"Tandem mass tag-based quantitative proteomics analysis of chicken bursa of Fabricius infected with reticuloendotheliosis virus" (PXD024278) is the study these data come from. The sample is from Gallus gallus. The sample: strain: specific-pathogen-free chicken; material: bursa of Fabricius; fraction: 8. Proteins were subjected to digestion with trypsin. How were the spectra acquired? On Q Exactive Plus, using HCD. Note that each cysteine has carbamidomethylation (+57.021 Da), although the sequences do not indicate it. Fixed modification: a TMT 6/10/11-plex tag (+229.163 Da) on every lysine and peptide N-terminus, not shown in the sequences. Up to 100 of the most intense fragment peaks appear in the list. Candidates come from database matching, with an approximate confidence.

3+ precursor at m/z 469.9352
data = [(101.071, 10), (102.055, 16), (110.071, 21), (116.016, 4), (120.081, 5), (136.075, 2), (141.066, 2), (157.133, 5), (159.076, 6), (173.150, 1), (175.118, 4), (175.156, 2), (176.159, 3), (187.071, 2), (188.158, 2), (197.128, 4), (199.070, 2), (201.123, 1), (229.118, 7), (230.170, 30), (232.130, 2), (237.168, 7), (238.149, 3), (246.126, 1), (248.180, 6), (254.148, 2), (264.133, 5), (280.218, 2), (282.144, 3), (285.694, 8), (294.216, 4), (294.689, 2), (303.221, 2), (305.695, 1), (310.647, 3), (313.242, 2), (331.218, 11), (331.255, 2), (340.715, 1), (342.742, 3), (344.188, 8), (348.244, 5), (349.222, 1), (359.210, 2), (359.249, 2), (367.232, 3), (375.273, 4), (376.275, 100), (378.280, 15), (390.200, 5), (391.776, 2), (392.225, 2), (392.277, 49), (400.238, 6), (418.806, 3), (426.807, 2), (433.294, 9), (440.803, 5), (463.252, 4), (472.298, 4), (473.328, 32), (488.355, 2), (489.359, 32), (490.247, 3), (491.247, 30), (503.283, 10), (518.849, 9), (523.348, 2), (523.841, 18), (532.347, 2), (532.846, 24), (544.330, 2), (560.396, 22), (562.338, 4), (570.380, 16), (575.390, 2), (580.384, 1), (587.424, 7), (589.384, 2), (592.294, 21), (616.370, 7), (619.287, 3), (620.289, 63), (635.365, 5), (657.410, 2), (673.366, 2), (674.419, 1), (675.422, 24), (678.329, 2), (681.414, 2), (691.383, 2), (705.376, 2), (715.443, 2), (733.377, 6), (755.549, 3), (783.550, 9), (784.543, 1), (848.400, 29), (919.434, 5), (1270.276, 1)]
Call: TCEIDALK
Certainty: confident, 99%
Next best: none
Elemental formula: C55[13C]8H108N12[15N]2O19S
Precursor error: -0.5 ppm
Bond coverage: 7 of 7
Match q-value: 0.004
Observed mass: 1406.784 Da
Cleavage: one end was not made by the enzyme
Peak annotations: 102.06 imm E, 159.08 int DA-CO, 187.07 int DA, 201.12 int ID-CO, 229.12 int ID, 230.17 cleaved tag, 303.22 a1, 331.22 b1, 359.25 y1-NH3, 376.28 y1, 463.25 a2, 489.36 y2, 491.25 b2, 560.40 y3, 592.29 a3, 620.29 b3, 657.41 y4-H2O, 675.42 y4, 705.38 a4, 733.38 b4, 848.40 b5, 919.43 b6